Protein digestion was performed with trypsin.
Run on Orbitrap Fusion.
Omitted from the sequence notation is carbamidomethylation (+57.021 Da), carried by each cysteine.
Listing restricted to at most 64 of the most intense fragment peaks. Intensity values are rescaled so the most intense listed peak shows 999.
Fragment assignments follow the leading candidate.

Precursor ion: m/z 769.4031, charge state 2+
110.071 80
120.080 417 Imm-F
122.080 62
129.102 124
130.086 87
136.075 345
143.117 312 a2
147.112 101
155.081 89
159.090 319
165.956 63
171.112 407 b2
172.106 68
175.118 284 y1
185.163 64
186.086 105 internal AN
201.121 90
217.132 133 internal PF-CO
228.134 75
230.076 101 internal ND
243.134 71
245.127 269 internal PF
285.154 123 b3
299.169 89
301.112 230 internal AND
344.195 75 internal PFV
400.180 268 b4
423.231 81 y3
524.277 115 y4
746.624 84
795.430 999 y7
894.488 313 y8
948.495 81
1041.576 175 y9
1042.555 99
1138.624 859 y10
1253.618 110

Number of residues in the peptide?
14 residues.

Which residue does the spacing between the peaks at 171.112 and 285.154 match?
Peak-to-peak difference 114.042; matches asparagine (N), residue mass 114.043.

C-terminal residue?
Arginine, R.

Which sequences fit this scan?
VANDPFVGTLTFTR (prob. 99%)

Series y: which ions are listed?
y1, y3, y4, y7, y8, y9 and y10.

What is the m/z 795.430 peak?
m/z: 795.430 | Ion: y7 | Description: the last 7 residues (GTLTFTR), charge 1+